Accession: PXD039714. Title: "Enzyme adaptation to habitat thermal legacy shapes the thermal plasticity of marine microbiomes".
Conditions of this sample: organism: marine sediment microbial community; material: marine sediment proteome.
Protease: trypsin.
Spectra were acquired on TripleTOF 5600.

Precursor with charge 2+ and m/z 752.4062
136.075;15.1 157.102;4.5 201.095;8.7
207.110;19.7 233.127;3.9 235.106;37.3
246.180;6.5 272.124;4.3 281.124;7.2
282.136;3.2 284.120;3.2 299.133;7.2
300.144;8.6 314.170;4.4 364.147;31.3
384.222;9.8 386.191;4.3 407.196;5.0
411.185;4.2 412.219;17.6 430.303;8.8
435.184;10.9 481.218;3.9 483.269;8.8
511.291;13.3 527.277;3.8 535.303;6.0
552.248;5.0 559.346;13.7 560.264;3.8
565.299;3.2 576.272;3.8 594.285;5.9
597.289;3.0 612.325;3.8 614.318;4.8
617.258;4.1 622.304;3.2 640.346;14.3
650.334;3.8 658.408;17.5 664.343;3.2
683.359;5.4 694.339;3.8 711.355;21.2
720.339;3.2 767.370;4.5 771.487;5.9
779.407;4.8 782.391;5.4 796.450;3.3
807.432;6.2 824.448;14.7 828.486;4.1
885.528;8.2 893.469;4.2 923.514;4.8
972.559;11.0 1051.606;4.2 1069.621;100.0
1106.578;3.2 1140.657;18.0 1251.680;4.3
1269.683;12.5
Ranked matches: {"YAEAPSNIVEALVK": "very strong"}
Formula: C68H110N16O22
Mass error: -0.1 ppm
Matched intensity: 61%
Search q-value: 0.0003
Measured neutral mass: 1502.798 Da
Stretches of unproven order: Y1-A2, A11-L12, V13-K14
Peaks accounted for:
246.180 y2
430.303 y4
559.346 y5
658.408 y6
771.487 y7
885.528 y8
972.559 y9
1069.621 y10
535.303 y10 2+
1140.657 y11
1269.683 y12
235.106 b2
364.147 b3
435.184 b4
1051.606 y10-H2O
1251.680 y12-H2O
207.110 a2
272.124 internal AEA
281.124 internal PSN-H2O
299.133 internal PSN
314.170 internal EAL
412.219 internal PSNI
136.075 Imm-Y